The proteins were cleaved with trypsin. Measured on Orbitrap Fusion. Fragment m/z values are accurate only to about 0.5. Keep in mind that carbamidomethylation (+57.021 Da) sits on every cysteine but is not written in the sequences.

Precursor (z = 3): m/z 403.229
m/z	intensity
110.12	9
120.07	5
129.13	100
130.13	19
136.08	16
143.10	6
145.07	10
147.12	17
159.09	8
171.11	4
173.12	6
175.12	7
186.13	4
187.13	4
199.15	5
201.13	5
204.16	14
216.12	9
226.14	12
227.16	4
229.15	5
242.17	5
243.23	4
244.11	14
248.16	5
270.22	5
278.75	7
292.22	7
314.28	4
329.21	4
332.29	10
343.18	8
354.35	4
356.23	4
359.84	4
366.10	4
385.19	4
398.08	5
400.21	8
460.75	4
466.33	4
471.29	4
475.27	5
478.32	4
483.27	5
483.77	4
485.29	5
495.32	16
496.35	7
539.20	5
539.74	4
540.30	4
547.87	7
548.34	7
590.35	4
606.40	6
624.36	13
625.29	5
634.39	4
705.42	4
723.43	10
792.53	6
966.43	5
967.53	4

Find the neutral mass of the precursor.
Evaluating 3 × (m/z − 1.00728) gives 1206.665 Da.

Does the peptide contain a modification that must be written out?
The answer is no.

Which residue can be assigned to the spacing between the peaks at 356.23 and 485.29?
The distance between the peaks is 129.06, which fits the residue mass of glutamate (E), 129.04.

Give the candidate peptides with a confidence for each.
LKNEVEYKGK
Confidence in the match: secure

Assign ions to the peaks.
y1 = 147.12, y2 = 204.16, y3 = 332.29, y4 = 495.32, y5 = 624.36, y6 = 723.43, y8 = 966.43, y8++ = 483.77, y9++ = 547.87, b2 = 242.17, b3 = 356.23, b4 = 485.29, y1-H2O = 129.13, y2-H2O = 186.13, y2-NH3 = 187.13, y3-H2O = 314.28, y4-NH3 = 478.32, y6-H2O = 705.42, immonium Y = 136.08, y4 isotope = 496.35, y5 isotope = 625.29

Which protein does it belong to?
Like-Sm ribonucleoprotein core (Nmar_0086, A9A125), residues 26 to 35.

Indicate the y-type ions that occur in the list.
y1, y2, y3, y4, y5, y6, y8 and y9.

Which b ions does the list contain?
b2, b3 and b4.

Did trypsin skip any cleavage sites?
Missed after K2 and K8; count 2.